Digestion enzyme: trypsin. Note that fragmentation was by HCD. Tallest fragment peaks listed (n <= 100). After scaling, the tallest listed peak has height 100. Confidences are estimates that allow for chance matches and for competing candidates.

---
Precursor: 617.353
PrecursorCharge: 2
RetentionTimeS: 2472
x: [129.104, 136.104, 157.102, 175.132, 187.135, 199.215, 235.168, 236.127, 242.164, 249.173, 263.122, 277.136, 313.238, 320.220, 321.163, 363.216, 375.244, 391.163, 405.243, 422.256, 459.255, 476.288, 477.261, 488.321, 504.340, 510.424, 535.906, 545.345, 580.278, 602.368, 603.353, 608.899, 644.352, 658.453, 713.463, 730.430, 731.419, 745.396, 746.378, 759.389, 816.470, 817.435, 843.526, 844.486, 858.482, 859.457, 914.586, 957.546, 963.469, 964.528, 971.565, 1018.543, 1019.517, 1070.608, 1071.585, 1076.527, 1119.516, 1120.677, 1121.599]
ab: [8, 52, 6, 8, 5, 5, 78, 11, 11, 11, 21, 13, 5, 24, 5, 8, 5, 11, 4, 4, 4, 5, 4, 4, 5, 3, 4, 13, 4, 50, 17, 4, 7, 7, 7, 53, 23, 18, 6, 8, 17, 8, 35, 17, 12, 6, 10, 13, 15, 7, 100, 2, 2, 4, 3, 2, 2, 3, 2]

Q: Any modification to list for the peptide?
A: No, none.

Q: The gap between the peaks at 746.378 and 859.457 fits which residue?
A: Between the peaks lies a gap of 113.079, matching leucine or isoleucine (L/I), for which the residue mass is 113.084.

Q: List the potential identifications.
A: YVGALQGGLTVR
Probability correct: 99%
Competing matches: none close

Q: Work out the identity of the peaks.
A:
375.244 → y3
422.256 → y8++
477.261 → y10-H2O++
488.321 → y4
545.345 → y5
602.368 → y6
730.430 → y7
746.378 → b8
843.526 → y8
859.457 → b9
971.565 → y10
1070.608 → y11